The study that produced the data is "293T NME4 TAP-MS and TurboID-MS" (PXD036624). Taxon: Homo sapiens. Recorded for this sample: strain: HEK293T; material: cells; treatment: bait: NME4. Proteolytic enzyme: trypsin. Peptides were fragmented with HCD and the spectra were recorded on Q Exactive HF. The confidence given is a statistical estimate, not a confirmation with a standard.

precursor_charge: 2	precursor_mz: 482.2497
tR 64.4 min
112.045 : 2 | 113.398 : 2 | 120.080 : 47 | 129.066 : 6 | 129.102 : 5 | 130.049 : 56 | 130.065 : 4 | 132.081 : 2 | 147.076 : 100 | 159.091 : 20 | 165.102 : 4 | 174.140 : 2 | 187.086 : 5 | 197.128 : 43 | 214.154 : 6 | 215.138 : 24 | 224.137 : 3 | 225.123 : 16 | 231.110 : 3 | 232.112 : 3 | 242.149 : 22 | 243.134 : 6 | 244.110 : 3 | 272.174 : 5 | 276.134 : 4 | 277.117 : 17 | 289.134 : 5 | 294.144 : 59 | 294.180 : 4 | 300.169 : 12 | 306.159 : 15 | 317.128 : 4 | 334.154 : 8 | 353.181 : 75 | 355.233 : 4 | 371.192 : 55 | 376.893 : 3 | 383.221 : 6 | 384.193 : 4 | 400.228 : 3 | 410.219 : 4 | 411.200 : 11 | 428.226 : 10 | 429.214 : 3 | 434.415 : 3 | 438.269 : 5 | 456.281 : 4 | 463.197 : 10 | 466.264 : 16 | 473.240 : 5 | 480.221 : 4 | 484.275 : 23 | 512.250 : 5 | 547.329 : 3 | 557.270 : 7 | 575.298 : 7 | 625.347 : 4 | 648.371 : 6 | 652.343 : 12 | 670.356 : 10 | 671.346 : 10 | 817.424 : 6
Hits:
1) EIQLWFQ: 98%
Modifications: none | Error: -1.4 ppm | Matched intensity: 80% | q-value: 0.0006 | Measured neutral mass: 962.485 Da | Order not fixed by the main ion series: E1-I2
Assignments: y1 at 147.076 | b3-H2O at 353.181 | y2 at 294.144 | y1-NH3 at 130.049 | b3 at 371.192 | Imm-F at 120.080 | a2 at 215.138 | b4 at 484.275 | int IQ at 242.149 | Imm-W at 159.091 | y2-NH3 at 277.117 | b2-H2O at 225.123 | b4-H2O at 466.264 | int WF-CO at 306.159 | int LW at 300.169 | b5-H2O at 652.343 | int QLW at 428.226 | y3-NH3 at 463.197 | b5 at 670.356 | int WF at 334.154 | y4-H2O at 575.298 | b2 at 243.134 | b6 at 817.424 | int IQ-CO at 214.154 | y1-H2O at 129.066 | int LW-CO at 272.174 | precursor-H2O(2+) at 473.240 | y3 at 480.221 | a4 at 456.281 | y2-H2O at 276.134 | int IQL at 355.233